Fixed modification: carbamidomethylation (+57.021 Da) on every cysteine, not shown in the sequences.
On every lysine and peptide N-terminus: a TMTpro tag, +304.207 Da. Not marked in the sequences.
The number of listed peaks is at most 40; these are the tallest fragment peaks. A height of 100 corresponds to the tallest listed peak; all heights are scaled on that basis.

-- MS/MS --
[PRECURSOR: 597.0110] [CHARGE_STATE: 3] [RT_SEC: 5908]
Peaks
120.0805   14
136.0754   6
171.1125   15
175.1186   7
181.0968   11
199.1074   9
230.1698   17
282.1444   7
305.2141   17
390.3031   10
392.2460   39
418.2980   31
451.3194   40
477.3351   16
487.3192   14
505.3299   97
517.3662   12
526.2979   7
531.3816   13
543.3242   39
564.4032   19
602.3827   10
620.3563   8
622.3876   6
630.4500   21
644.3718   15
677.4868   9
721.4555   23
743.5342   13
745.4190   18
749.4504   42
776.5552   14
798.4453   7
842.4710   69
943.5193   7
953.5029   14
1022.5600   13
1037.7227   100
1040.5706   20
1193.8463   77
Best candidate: SIPFPTPTTPLTGR
How sure: 0.99
PTMs: only the fixed ones
Molecular formula: C76[13C]7H134N18[15N]2O23
Theoretical neutral mass: 1788.0106 Da
Precursor error: +0.3 ppm
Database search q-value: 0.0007
Neutral mass: 1788.011 Da
Residues whose order the peaks leave open: P10-G13
Ion assignments: 120.0805 (imm. F), 171.1125 (PT-CO internal), 175.1186 (y1), 181.0968 (PT-H2O internal), 199.1074 (PT internal), 305.2141 (whole tag), 392.2460 (b1), 477.3351 (a2), 487.3192 (b2-H2O), 505.3299 (b2), 526.2979 (y5-NH3), 543.3242 (y5), 602.3827 (b3), 644.3718 (y6), 721.4555 (a4), 745.4190 (y7), 749.4504 (b4), 842.4710 (y8), 943.5193 (y9), 1022.5600 (y10-H2O), 1040.5706 (y10)

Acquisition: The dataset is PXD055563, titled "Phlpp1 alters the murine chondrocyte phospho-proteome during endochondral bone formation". Sample organism: Mus musculus. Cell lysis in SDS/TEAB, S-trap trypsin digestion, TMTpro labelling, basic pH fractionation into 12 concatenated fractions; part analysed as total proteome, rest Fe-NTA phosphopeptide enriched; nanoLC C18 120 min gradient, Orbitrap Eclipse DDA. Recorded for this sample: material: chondrocytes; extract: total protein (unenriched); fraction: 04. Protein cleavage by trypsin.